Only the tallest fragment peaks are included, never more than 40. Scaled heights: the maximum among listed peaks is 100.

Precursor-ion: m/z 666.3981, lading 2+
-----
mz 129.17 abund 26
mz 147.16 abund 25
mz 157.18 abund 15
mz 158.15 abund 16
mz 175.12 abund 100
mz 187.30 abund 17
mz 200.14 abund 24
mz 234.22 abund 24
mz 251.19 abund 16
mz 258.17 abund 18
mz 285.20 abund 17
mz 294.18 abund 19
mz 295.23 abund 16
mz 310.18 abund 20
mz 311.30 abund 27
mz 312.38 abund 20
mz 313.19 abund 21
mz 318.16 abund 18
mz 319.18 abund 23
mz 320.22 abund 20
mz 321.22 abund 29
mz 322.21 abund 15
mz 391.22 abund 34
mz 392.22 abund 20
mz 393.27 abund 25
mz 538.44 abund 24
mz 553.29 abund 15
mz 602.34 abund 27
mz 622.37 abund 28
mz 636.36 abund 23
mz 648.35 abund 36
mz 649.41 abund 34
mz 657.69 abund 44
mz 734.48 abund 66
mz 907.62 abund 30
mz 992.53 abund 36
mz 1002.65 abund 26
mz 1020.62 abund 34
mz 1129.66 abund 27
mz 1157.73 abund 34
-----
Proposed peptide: AGALERPVLIHR [high]
Modified residues: none; Elemental formula: C59H102N20O15; Precursor mass error: -1.3 ppm; Backbone bonds with an ion: 8 of 11; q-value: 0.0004; Protein match: Threonine--tRNA ligase, mitochondrial (TARS2, Q9BW92); Protein positions: 575-586; Neutral mass: 1330.782 Da; Order not fixed by the main ion series: A1-G2, E5-R6, P7-V8
Peaks accounted for:
* 175.12 = y1
* 734.48 = y6
* 657.69 = precursor-H2O++
* 1020.62 = b10
* 1157.73 = b11
* 907.62 = b9
* 602.34 = y10++
* 129.17 = b2
* 1002.65 = b10-H2O or y8-NH3
* 538.44 = y4
* 200.14 = b3
* 313.19 = b4
* 294.18 = y2-H2O
* 285.20 = a4
* 158.15 = y1-NH3
* 157.18 = y1-H2O

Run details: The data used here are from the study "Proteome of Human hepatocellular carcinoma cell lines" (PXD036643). The sample comes from Homo sapiens. Sample conditions: run type: fraction series; strain: HCCLM3; material: cultured cells; health: hepatocellular carcinoma; medium: DMEM with 10% fetal bovine serum; extract: whole-cell lysate tryptic peptides, high-pH reversed-phase fractionated; fraction: 4. Protease: trypsin. Acquisition details: instrument Q Exactive HF, fragmentation HCD. Low-resolution MS/MS; allow 0.5 m/z on fragment masses.